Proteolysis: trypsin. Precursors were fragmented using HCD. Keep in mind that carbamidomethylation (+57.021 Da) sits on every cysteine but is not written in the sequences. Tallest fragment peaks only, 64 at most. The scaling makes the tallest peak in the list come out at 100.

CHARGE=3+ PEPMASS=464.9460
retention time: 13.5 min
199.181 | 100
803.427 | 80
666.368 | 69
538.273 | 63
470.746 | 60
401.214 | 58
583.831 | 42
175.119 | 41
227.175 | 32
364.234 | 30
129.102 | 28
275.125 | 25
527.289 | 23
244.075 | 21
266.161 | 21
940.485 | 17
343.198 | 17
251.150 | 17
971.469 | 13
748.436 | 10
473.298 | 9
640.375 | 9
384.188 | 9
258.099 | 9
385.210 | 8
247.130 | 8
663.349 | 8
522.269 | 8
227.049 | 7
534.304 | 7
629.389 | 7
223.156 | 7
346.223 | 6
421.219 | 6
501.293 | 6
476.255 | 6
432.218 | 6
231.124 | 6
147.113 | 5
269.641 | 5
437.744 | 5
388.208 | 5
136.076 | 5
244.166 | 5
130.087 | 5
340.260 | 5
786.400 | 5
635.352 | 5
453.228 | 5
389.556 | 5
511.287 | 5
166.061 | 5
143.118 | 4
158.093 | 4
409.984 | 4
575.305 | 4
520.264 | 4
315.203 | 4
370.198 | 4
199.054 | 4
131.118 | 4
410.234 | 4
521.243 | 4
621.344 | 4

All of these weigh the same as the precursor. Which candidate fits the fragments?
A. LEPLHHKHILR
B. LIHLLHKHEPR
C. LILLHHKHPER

Option C. Per candidate, the matched b and y ions number 2 for A, 10 for B and 14 for C.

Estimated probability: 0.99
Marked peaks:
- 158.093: y_1-NH3
- 175.119: y_1
- 199.181: a_2
- 223.156: LH-CO internal
- 227.175: b_2
- 247.130: HH-CO internal
- 251.150: LH internal
- 266.161: HK internal
- 269.641: y_4²⁺
- 275.125: HH internal
- 340.260: b_3
- 364.234: b_6²⁺
- 384.188: y_3-NH3
- 388.208: LHH internal
- 389.556: y_9³⁺
- 401.214: y_3
- 470.746: y_7²⁺
- 501.293: LLHH internal
- 520.264: y_4-H2O
- 521.243: y_4-NH3
- 527.289: y_8²⁺
- 538.273: y_4
- 583.831: y_9²⁺
- 640.375: y_10²⁺
- 666.368: y_5
- 786.400: y_6-NH3
- 803.427: y_6
- 940.485: y_7